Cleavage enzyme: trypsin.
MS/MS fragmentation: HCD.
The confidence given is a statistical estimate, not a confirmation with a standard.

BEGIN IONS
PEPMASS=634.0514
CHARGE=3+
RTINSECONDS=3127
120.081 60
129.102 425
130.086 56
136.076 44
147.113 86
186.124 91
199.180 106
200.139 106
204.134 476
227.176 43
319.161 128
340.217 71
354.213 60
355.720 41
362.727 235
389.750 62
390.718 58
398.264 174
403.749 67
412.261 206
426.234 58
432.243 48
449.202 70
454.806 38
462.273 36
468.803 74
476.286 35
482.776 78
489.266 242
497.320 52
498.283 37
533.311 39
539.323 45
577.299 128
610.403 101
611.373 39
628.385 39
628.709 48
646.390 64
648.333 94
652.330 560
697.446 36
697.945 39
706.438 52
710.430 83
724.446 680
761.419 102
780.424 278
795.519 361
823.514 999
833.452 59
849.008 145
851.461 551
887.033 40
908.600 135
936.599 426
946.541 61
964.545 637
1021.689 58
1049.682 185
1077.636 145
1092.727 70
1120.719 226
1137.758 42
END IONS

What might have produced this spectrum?
LIRNLNVILAKYGLDGK
Assignment confidence: very high

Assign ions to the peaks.
b7 at 823.514, b6 at 724.446, y9 at 964.545, y6 at 652.330, y8 at 851.461, y2 at 204.134, b8 at 936.599, y1-H2O at 129.102, a7 at 795.519, y7 at 780.424, y5 at 489.266, b6^2 at 362.727, b10 at 1120.719, b7^2 at 412.261, b9 at 1049.682, b15^2 at 849.008, y10 at 1077.636, a8 at 908.600, y3 at 319.161, int. AK at 200.139, a2 at 199.180, b5 at 610.403, y2-H2O at 186.124, y1 at 147.113, y9^2 at 482.776, b8^2 at 468.803, a10 at 1092.727, int. YGLD at 449.202, b7-NH3^2 at 403.749, y9-H2O at 946.541, b6-NH3^2 at 354.213, y8-H2O at 833.452, a9 at 1021.689, y8^2 at 426.234, y7^2 at 390.718, y1-NH3 at 130.086, b4 at 497.320, b12^2 at 706.438, y4 at 432.243, y10^2 at 539.323, imm(Y) at 136.076, b2 at 227.176, int. KYGL at 462.273, int. LAKY at 476.286

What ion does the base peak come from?
m/z 823.514 is due to b7, that is, the first 7 residues (LIRNLNV), charge 1+.

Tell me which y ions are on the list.
y1, y2, y3, y4, y5, y6, y7, y8, y9 and y10.